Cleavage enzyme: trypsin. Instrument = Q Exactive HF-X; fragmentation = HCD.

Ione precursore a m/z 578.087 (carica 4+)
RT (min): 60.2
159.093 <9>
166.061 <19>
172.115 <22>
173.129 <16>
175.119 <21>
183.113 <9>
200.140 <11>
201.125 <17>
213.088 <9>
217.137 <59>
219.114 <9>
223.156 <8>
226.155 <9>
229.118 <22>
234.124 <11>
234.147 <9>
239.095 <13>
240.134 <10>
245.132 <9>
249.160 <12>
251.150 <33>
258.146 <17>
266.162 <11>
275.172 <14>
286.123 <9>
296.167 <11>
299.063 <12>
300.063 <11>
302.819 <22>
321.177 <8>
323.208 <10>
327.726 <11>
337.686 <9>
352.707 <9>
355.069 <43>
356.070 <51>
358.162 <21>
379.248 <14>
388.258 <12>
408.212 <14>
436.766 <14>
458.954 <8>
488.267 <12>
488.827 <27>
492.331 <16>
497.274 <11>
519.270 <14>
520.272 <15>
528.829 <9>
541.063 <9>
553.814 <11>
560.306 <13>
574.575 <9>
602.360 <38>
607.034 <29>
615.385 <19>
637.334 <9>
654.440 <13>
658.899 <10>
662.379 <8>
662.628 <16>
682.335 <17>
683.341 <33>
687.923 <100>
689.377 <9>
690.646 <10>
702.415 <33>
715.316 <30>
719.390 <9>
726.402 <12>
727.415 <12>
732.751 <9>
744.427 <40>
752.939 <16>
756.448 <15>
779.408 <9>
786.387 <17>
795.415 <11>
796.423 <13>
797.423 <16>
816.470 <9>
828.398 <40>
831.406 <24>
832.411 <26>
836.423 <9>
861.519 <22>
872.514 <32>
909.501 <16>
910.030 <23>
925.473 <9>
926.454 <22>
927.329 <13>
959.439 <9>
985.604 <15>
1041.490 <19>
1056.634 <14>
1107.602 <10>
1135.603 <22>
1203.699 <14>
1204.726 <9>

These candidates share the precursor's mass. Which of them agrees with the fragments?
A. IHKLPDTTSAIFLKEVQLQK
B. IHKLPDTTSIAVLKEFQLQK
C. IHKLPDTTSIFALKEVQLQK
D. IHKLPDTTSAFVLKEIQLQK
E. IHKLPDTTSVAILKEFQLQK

IHKLPDTTSIFALKEVQLQK (C). Matched ions (b and y): 17 for A, 15 for B, 22 for C, 12 for D and 12 for E.

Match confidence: 0.99
Marked peaks:
| m/z | ion |
|---|---|
| 223.156 | a2 |
| 251.150 | b2 |
| 258.146 | y2-NH3 |
| 275.172 | y2 |
| 352.707 | b6++ |
| 379.248 | b3 |
| 388.258 | y3 |
| 436.766 | y7++ |
| 488.267 | b9-H2O++ |
| 492.331 | b4 |
| 497.274 | b9++ |
| 528.829 | y9++ |
| 553.814 | b10++ |
| 602.360 | y10++ |
| 615.385 | y5 |
| 658.899 | y11++ |
| 702.415 | y12++ |
| 726.402 | y6-H2O |
| 732.751 | y19+++ |
| 744.427 | y6 |
| 752.939 | y13++ |
| 872.514 | y7 |
| 909.501 | y16++ |
| 985.604 | y8 |
| 1056.634 | y9 |
| 1203.699 | y10 |
Probable second peptide in the scan: LDELYGTWR/2 at m/z 576.79, with y1 175.119, b2 229.118, b3 358.162, y4 519.270, y5 682.335, y6 795.415